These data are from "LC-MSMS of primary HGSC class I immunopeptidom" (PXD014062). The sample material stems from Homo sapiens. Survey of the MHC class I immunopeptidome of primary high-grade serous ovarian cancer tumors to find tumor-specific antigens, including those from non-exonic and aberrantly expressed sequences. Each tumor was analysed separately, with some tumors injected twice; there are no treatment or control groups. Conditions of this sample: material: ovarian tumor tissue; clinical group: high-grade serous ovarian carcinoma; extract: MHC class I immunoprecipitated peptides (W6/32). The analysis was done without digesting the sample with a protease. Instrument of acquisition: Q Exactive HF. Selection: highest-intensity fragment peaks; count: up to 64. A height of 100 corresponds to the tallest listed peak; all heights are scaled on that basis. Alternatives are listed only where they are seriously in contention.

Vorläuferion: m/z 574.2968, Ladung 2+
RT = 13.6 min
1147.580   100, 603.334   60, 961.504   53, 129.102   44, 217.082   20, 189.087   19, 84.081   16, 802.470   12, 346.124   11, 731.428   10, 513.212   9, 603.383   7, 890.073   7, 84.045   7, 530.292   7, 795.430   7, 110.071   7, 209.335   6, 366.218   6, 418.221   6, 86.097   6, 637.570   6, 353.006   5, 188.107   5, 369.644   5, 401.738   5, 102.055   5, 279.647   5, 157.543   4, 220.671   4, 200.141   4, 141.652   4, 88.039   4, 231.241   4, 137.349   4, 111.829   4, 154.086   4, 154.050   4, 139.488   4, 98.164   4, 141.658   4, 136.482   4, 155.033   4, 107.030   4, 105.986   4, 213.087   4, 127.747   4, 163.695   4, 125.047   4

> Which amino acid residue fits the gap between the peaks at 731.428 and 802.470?
gap=71.042; residue=alanine (A); residue mass=71.037

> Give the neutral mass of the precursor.
The m/z less the proton mass (1.00728), all multiplied by 2, is 1146.579 Da.

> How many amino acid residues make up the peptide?
Residue count: 10.

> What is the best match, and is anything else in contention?
SEEAKGKGRW
Certainty: very high

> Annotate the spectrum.
418.22: y3
603.33: y5
731.43: y6
366.22: y6²⁺
802.47: y7
401.74: y7²⁺
217.08: b2
346.12: b3
189.09: a2
1147.58: prec
84.05: E-H2O immonium
84.08: K-NH3 immonium
102.06: E immonium

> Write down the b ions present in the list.
b2 and b3.

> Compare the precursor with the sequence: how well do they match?
Calculated m/z: 574.2964; error: +0.8 ppm.